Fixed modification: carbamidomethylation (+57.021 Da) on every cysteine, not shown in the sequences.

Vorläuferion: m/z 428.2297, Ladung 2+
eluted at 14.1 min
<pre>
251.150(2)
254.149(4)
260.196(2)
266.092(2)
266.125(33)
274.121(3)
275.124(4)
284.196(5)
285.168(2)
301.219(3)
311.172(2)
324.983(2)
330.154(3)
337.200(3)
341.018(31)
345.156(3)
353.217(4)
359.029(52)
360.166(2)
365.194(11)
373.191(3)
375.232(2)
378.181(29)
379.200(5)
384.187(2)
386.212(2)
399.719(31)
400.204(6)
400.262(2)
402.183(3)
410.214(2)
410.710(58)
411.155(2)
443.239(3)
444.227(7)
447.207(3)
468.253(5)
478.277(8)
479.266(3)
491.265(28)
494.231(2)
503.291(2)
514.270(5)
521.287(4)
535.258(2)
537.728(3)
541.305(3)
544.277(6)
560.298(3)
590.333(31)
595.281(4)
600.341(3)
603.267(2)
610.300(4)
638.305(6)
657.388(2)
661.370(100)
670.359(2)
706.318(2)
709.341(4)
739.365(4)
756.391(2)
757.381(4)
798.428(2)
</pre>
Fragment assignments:
378.18 y3
491.27 y4
590.33 y5
661.37 y6
798.43 y7
399.72 y7^2
266.13 b3
365.19 b4
478.28 b5
638.31 b6
709.34 b7
337.20 a4
274.12 int. LC
284.20 int. AVL
373.19 int. VLC
444.23 int. AVLC
Proposed peptide: GHAVLCAK
Confidence: 99%
Molecular formula: C36H62N12O10S
Precursor mass error: +1.9 ppm
Matched intensity: 52%
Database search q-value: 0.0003
Protein: UTP--glucose-1-phosphate uridylyltransferase (galU, Q1DCE1)
Location: 119-126
Taxon: Myxococcus xanthus
Cleavage: one end was not made by the enzyme

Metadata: The sample material stems from Myxococcus xanthus DK 1622. The protease here was trypsin. MS2 spectra: HCD, acquired on Orbitrap Exploris 480.